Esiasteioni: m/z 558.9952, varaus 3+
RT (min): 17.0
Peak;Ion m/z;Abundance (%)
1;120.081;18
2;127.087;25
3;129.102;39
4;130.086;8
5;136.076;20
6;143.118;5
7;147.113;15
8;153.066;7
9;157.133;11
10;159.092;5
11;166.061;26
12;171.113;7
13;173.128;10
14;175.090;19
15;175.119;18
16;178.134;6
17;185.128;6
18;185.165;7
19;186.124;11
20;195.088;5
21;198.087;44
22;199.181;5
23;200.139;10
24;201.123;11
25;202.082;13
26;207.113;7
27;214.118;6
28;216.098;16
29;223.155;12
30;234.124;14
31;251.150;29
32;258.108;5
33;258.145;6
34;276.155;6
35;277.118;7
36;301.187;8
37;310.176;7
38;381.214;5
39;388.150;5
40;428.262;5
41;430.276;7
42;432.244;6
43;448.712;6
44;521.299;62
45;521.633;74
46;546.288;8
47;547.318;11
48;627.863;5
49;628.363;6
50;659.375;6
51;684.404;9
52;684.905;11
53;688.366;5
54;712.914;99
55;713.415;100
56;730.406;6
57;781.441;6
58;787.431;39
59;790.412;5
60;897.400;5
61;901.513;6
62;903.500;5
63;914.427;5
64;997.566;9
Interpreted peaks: 175.119: y1+, 430.276: y4+, 688.366: y6+, 787.431: y7+, 997.566: y9+, 627.863: y11++, 684.404: y12++, 712.914: y13++, 781.441: y14++, 521.299: y14+++, 251.150: b2+, 223.155: a2+, 428.262: int. GLTR, 521.633: y14+++ M+1, 628.363: y11++ M+1, 684.905: y12++ M+1, 713.415: y13++ M+1
Peptide matches:
#1 IHGLTRPIVEEAIAR, probability 0.99
Modified residues: none
Elemental formula: C74H127N23O21
Calculated monoisotopic mass: 1673.9577 Da
Precursor error: +3.6 ppm
Intensity explained: 50%
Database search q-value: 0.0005
Residues whose order the peaks leave open: T5-R6, P7-I8, A12-A14

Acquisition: Proteins were proteolysed with trypsin. Spectra were acquired by HCD fragmentation; the instrument was Q Exactive.